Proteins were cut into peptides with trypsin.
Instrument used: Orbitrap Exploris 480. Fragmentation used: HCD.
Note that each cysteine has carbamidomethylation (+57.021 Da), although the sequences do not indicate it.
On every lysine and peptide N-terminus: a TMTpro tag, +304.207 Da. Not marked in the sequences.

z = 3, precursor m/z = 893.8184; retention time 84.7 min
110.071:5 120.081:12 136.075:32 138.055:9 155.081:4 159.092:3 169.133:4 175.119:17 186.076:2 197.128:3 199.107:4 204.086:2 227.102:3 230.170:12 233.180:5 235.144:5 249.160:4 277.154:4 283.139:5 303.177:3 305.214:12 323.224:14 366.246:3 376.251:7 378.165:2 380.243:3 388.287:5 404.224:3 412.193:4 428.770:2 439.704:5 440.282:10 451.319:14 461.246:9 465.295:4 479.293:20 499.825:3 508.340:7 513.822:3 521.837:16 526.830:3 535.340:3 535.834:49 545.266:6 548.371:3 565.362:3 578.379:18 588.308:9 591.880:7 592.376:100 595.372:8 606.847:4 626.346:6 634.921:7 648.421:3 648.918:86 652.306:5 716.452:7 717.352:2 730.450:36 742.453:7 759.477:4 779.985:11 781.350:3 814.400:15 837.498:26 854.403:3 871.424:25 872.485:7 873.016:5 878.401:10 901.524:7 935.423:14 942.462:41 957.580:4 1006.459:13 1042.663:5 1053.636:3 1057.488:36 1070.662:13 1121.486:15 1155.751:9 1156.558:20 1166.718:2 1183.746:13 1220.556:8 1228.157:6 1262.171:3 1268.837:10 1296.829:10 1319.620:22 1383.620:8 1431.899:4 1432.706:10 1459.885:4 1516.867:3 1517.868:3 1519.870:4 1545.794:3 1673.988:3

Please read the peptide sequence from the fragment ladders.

A neutral mass of 2678.433 Da follows from the precursor at m/z 893.8184 with charge 3+.

y ladder, read from the C-terminal end, beginning with water plus a proton (19.018):
y1 175.119: +156.101 = R
y2 303.177: +128.058 = Q
y3 404.224: +101.047 = T
y5 652.306: +248.082 = perhaps M(+15.99) + T (order unknown)
y6 781.350: +129.044 = E
y7 878.401: +97.051 = P
y8 935.423: +57.022 = G
y9 1006.459: +71.036 = A
y10 1121.486: +115.027 = D
y11 1220.556: +99.070 = V
y12 1383.620: +163.064 = Y
MH+ - last y ion: 1295.82 = residues not identified by this step

Here is the b series, read from the N-terminus and starting from a proton (1.007):
b? 759.477: +758.470 = residues not identified by this step
b? 957.580: +198.103 = perhaps P + T (order unknown)
b? 1070.662: +113.082 = L/I
b? 1183.746: +113.084 = L/I
b? 1296.829: +113.083 = L/I
b? 1459.885: +163.056 = Y
b? 1673.988: +214.103 = perhaps D + V (order unknown)

So far the sequence reads [758.470][198.103]LLLYVDAGPE[248.082]TQR, with masses in place of the unread parts. I and L are not distinguished.

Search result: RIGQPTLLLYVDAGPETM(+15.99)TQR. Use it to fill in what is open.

Gap 758.470 -> (+304.21)-RIGQ (758.472)
Gap 198.103 -> PT (198.100)
Gap 248.082 -> TM(+15.99) (248.083)
Its calculated mass is 2678.439 Da, and the precursor gives 2678.433.

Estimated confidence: 99%
Assignments: immonium Y 136.075 | int. GP 155.081 | y1 175.119 | int. PT 199.107 | int. PE 227.102 | int. LY-CO 249.160 | int. LY 277.154 | int. GQP 283.139 | y2 303.177 | cleaved tag 305.214 | int. YVD 378.165 | b4²⁺ 380.243 | y3 404.224 | b5²⁺ 428.770 | y7²⁺ 439.704 | b6²⁺ 479.293 | b7-H2O²⁺ 526.830 | b7²⁺ 535.834 | y5-CH4SO 588.308 | b8²⁺ 592.376 | b9²⁺ 648.918 | y5 652.306 | y6-CH4SO 717.352 | b10²⁺ 730.450 | b4-NH3 742.453 | b4 759.477 | b11²⁺ 779.985 | y6 781.350 | y7-CH4SO 814.400 | b12²⁺ 837.498 | y8-CH4SO 871.424 | p-CH4SO³⁺ 872.485 | b13²⁺ 873.016 | y7 878.401 | b14²⁺ 901.524 | y8 935.423 | y9-CH4SO 942.462 | b6 957.580 | y9 1006.459 | a7 1042.663 | b7-NH3 1053.636 | y10-CH4SO 1057.488 | b7 1070.662 | y10 1121.486 | a8 1155.751 | y11-CH4SO 1156.558 | b8-NH3 1166.718 | b8 1183.746 | y11 1220.556 | a9 1268.837 | b9 1296.829 | y12-CH4SO 1319.620 | y12 1383.620 | a10 1431.899 | y13-CH4SO 1432.706 | b10 1459.885 | y14-CH4SO 1545.794 | b12 1673.988